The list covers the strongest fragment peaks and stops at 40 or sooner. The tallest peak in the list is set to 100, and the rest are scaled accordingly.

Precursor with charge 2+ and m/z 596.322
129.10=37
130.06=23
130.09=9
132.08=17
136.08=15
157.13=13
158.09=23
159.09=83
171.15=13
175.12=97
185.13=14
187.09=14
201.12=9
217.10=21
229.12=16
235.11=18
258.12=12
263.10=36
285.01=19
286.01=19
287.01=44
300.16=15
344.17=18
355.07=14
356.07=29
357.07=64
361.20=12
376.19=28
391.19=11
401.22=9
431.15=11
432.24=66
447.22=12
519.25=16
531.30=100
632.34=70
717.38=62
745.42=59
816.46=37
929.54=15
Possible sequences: {"FDLAIIQTDR": 0.99}
PTMs: none
Formula: C53H86N14O17
Calculated monoisotopic mass: 1190.6295 Da
Matched intensity: 36%
Cleavages seen: 7 of 9
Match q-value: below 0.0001
Source protein: DUF3055 domain-containing protein (BG04_1971, A0A0B6ALH0)
Position in protein: 28-37
Organism: Priestia megaterium
Precursor neutral mass: 1190.629 Da
Residues the ladder does not order: F1-D2, T8-D9
Assignments:
y1-NH3: 158.09
y1: 175.12
a2: 235.11
b2: 263.10
internal DLA: 300.16
b3: 376.19
y3: 391.19
b4: 447.22
y4: 519.25
y5: 632.34
y6: 745.42
y7: 816.46
y8: 929.54

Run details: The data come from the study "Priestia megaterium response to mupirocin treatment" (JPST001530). The sample was taken from Priestia megaterium NBRC 15308 = ATCC 14581. Sample conditions: strain: NBRC 15308 (ATCC 14581). Peptides were generated by digestion with trypsin. The measurements were made on Q Exactive.